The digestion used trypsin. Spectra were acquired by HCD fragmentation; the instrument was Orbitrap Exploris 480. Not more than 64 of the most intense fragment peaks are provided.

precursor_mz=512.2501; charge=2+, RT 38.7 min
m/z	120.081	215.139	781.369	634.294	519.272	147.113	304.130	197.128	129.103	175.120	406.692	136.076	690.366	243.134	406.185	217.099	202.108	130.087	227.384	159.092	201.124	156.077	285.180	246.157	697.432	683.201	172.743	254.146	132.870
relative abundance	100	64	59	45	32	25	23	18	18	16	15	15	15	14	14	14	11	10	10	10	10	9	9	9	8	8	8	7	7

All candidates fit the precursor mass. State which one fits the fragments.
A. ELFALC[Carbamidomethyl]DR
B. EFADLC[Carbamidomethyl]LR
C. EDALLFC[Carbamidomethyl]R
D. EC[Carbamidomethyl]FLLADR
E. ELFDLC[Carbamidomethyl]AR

(E)
Totals of matched b and y ions: 4 for A, 1 for B, 1 for C, 1 for D and 7 for E.

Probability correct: 99%
Explained peaks: 120.081 = immonium F, 175.120 = y1, 215.139 = a2, 243.134 = b2, 246.157 = y2, 406.185 = y3, 519.272 = y4, 634.294 = y5, 781.369 = y6